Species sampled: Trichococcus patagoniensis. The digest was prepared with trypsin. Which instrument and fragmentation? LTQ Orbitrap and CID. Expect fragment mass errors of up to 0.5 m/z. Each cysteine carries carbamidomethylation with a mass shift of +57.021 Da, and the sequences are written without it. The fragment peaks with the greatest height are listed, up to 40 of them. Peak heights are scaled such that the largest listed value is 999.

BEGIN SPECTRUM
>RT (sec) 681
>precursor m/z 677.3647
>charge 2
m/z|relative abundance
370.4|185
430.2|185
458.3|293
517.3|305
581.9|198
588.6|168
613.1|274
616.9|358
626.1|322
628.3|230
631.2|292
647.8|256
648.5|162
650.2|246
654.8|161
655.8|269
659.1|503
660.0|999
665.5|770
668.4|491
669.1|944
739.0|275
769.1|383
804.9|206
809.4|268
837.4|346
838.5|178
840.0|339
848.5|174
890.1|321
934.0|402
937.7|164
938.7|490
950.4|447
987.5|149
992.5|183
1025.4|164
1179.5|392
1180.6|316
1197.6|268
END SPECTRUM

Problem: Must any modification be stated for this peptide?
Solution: None to report.

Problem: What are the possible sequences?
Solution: RGDEHIELTKR
Confidence: 0.98

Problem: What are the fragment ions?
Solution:
ion	m/z
a4	430.2
b4	458.3
y4	517.3
precursor-H2O++	668.4
a7	809.4
b7	837.4
b7 isotope	838.5
b8	950.4
y8	1025.4
b10	1179.5
b10 isotope	1180.6
y10	1197.6

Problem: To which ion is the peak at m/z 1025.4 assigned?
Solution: That peak, m/z 1025.4, is y8: the last 8 residues (EHIELTKR), charge 1+.

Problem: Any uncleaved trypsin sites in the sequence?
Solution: Missed sites: 2, after R1 and K10.